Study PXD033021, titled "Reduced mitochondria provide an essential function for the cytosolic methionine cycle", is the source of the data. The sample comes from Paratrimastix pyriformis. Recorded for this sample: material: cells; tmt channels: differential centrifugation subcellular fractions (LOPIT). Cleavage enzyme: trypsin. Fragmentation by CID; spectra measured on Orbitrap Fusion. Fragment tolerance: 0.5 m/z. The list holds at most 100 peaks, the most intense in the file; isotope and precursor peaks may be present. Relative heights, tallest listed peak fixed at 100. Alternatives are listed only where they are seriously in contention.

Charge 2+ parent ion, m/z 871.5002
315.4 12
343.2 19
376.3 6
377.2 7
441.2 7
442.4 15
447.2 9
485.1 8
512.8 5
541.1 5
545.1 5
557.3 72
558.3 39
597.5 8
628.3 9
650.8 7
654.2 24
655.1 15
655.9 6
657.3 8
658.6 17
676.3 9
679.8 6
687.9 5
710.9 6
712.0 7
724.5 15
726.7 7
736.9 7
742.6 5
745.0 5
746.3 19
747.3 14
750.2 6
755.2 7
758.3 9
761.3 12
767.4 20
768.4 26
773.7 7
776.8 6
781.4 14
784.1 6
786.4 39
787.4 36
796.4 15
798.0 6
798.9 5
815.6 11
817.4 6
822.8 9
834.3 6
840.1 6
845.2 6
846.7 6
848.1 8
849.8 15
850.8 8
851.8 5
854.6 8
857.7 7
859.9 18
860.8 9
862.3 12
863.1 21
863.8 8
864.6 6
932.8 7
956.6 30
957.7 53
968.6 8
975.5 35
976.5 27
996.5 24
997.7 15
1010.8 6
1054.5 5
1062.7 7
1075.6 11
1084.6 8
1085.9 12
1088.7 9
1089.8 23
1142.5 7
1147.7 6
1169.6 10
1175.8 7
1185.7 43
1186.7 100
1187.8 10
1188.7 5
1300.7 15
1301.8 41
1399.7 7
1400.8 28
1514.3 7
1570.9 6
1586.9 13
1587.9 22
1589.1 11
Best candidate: (tmt)-LVDTQPLPVMIMR - 99%
Modified residues: a TMT 6/10/11-plex tag on the N-terminus | Formula: C75[13C]4H137N18[15N]O20S2 | Theoretical neutral mass: 1740.9833 Da | Bonds covered: 6 of 12 | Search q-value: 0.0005 | Source protein: Cleavage polyadenylation specificity factor (PAPYR_6886, A0ABQ8UEC4) | Location: 707-719 | Taxon: Paratrimastix pyriformis | Observed mass: 1740.986 Da
What each peak is:
a1	315.4
b1	343.2
b2	442.4
b3	557.3
y11^2+	650.8
b4	658.6
y6	746.3
a5	758.3
b5-18	768.4
b5	786.4
p-18^2+	862.3
y8	956.6
a7	968.6
b7	996.5
b7 iso1	997.7
b8-18	1075.6
y9	1084.6
b9-17	1175.8
y10	1185.7
y11	1300.7
y12	1399.7